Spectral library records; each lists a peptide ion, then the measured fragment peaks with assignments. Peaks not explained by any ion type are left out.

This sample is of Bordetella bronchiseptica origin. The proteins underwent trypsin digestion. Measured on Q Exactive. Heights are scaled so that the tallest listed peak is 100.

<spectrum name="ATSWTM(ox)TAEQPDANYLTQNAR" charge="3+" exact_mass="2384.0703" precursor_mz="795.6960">
<mz_values>101.071 102.055 112.087 136.076 145.097 155.082 159.092 173.092 175.119 185.092 186.087 201.088 213.087 240.097 242.113 246.156 249.090 258.107 284.123 344.155 360.196 398.168 488.256 561.232 572.279 589.305 676.277 702.389 865.453 977.403 979.502 1033.497 1050.533 1165.561 1262.613</mz_values>
<intensity_values>37 19 8 53 17 13 31 26 46 15 13 8 57 13 13 17 21 12 29 7 14 23 17 9 9 100 6 87 39 8 29 7 26 11 47</intensity_values>
<ion>"imm. Q" "imm. E" "imm. R-NH3" "imm. Y" "a2" "b2-H2O" "imm. W" "b2" "y1" "int(PD-CO)" "int(AN)" "int(AE)" "int(PD)" "int(EQ-H2O)" "b3-H2O" "y2" "int(TM(ox))" "int(EQ)" "int(PDA)" "int(TQN)" "y3" "int(PDAN)" "y4" "int(PDANY)" "y5-NH3" "y5" "b6-H2O" "y6" "y7" "b9-H2O" "y8" "y9-NH3" "y9" "y10" "y11"</ion>
</spectrum>
Certainty: 98%

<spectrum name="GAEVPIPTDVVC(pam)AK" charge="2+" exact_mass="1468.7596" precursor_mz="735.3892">
<mz_values>101.072 102.056 129.066 129.102 130.086 147.113 183.150 197.129 199.107 201.124 211.144 218.150 229.118 230.113 258.109 296.124 314.134 326.172 329.182 357.176 392.197 413.202 452.233 452.735 454.231 491.268 512.273 524.272 590.335 623.341 686.322 705.367 806.407 903.462 1016.545 1113.599</mz_values>
<intensity_values>36 35 93 12 3 8 42 8 5 7 16 4 10 11 100 3 13 4 11 10 20 13 5 5 3 12 10 3 7 6 4 4 7 63 5 51</intensity_values>
<ion>"a2" "imm. E" "b2" "y1-H2O" "y1-NH3" "y1" "int(PI-CO)" "int(VP)" "int(PT)" "y2-NH3" "int(PI)" "y2" "int(EV)" "a3" "b3" "int(PTD-H2O)" "int(PTD)" "int(EVP)" "a4" "b4" "y3" "int(PTDV)" "y8++" "y8++ iso1" "b5" "y4" "int(PTDVV)" "int(PIPTD)" "y5" "int(PIPTDV)" "int(PTDVVC(pam))" "y6" "y7" "y8" "y9" "y10"</ion>
</spectrum>
Certainty: 90%